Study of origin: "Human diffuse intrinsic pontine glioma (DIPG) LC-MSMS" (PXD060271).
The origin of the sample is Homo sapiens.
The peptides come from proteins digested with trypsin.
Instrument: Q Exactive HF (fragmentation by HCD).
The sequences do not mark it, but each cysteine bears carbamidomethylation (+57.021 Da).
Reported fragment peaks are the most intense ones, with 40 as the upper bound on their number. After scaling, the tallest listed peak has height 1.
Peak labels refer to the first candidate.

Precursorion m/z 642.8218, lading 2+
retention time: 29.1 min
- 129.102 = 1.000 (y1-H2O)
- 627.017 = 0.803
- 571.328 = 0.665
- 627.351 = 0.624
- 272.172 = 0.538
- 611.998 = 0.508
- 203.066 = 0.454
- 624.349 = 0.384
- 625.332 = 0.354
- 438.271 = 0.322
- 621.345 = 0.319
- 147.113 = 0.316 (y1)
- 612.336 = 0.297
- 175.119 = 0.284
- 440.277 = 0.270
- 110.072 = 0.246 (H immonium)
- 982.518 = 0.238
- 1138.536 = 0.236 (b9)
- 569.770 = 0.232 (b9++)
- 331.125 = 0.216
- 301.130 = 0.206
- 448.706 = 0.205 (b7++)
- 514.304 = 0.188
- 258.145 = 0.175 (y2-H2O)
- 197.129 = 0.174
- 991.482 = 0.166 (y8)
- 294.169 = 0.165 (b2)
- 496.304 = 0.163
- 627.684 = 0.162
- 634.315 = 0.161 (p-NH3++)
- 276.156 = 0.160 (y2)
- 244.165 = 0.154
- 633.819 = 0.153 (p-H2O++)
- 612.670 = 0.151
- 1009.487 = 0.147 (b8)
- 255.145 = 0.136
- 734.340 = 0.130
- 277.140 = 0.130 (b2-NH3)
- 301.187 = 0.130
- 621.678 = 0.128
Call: HRPTCE[+14.0157]TLEK
Reliability: 35%
Precursor neutral mass: 1283.629 Da